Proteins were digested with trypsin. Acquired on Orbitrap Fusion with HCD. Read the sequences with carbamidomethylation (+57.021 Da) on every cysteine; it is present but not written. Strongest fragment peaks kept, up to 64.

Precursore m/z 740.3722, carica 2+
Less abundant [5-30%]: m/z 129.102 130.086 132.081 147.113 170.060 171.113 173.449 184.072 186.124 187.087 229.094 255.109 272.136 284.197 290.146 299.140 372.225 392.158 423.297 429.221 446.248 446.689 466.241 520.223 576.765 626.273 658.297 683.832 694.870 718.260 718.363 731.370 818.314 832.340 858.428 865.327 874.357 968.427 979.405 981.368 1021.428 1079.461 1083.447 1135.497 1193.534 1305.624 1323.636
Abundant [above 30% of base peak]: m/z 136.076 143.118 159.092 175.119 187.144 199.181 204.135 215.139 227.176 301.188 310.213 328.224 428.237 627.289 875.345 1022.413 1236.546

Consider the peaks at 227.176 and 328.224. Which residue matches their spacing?
Here the gap is 101.048, a match for threonine (T) with its residue mass of 101.048.

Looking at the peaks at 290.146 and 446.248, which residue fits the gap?
The spacing comes out at 156.102. That corresponds to arginine (R), residue mass 156.101.

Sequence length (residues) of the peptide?
It contains 13 residues.

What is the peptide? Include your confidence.
IITIFGCGGDRDR
Conf.: 0.99

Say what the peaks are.
175.119 y1; 187.144 internal-IT-CO; 199.181 a2; 215.139 internal-IT; 227.176 b2; 272.136 y2-H2O; 290.146 y2; 310.213 b3-H2O; 328.224 b3; 423.297 b4-H2O; 428.237 y3-H2O; 429.221 y3-NH3; 446.248 y3; 446.689 y8++; 520.223 y9++; 576.765 y10++; 627.289 y11++; 658.297 y6-NH3; 683.832 y12++; 731.370 p-H2O++; 874.357 y8-H2O; 875.345 y8-NH3; 1021.428 y9-H2O; 1022.413 y9-NH3; 1135.497 y10-NH3; 1236.546 y11-NH3; 1305.624 b12